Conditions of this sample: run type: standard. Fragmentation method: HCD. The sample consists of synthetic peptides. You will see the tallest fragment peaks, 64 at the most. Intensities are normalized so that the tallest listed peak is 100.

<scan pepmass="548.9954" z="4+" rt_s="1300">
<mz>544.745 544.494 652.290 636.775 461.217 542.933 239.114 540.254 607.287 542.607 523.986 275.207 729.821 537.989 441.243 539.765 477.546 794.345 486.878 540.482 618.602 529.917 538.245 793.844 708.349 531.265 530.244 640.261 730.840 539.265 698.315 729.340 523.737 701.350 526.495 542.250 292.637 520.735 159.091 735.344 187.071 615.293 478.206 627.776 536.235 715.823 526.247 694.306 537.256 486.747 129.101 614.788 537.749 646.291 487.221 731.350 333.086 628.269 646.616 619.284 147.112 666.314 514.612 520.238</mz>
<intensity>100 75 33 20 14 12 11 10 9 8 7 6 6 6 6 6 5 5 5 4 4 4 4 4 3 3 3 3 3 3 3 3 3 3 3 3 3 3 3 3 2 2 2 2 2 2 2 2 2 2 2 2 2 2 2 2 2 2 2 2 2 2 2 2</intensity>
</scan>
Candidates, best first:
  THTGERPFAC(+57.02)DWQGC(+57.02)DKK [probable, 90%]
PTMs: carbamidomethylation on C10 and carbamidomethylation on C15
Molecular formula: C92H137N29O30S2
Mass error: -0.1 ppm
Backbone bonds with an ion: 8 of 17
Precursor neutral mass: 2191.952 Da
Order not shown by the fragments: G4-D11, G14-D16
Peak assignments: y_1-H2O 129.101, y_1 147.112, Imm-W 159.091, internal GE 187.071, b_2 239.114, y_2 275.207, internal GC(+57.02)D 333.086, y_7++ 461.217, b_12+++ 486.878, y_17++++ 523.737, prec-H2O++++ 544.494, prec-NH3++++ 544.745, y_5 607.287, y_15+++ 618.602, b_11-H2O++ 627.776, b_11-NH3++ 628.269, b_11++ 636.775, b_16+++ 640.261, y_16+++ 652.290, b_12++ 729.821, y_6 735.344, b_13++ 793.844, b_13++ 13C 794.345